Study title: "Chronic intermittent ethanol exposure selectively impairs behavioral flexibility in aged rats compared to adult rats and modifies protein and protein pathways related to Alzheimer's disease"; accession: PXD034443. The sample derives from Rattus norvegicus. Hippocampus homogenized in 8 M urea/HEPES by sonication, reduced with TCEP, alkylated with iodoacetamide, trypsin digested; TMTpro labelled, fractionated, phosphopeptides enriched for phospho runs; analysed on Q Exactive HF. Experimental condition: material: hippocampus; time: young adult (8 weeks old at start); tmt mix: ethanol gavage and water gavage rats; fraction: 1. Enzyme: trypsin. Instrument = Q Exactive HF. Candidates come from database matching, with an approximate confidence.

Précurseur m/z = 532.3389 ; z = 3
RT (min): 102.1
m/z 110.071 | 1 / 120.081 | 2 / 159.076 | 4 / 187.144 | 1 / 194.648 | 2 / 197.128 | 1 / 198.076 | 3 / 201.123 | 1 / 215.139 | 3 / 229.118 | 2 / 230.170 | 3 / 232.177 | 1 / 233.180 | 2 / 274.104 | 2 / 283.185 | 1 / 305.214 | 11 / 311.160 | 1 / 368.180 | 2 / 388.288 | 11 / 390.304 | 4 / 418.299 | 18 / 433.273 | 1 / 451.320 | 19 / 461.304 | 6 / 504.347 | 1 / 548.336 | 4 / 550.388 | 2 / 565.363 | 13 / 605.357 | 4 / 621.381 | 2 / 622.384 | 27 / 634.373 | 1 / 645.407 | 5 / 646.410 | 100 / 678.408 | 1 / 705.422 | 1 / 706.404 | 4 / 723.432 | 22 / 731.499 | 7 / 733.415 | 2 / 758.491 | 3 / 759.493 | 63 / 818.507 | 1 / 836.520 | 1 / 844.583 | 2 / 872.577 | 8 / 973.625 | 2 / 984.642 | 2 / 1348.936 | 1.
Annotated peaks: 451.320 -> y1; 565.363 -> y2; 283.185 -> y2^2; 622.384 -> y3; 723.432 -> y4; 836.520 -> y5; 418.299 -> b1; 646.410 -> b3; 759.493 -> b4; 872.577 -> b5; 973.625 -> b6; 548.336 -> y2-NH3; 605.357 -> y3-NH3; 705.422 -> y4-H2O; 706.404 -> y4-NH3; 818.507 -> y5-H2O; 390.304 -> a1; 731.499 -> a4; 844.583 -> a5; 159.076 -> internal TG; 187.144 -> internal LT-CO; 197.128 -> internal LT-H2O; 201.123 -> internal ID-CO; 215.139 -> internal LT; 229.118 -> internal ID; 305.214 -> intact tag
Top candidate: [TMTpro]-LIDLLTGNK[TMTpro] [0.99]
PTMs: a TMTpro tag on the N-terminus and a TMTpro tag on K9 | Calculated monoisotopic mass: 1593.9951 Da | Bond coverage: 7 of 8 | Measured neutral mass: 1593.995 Da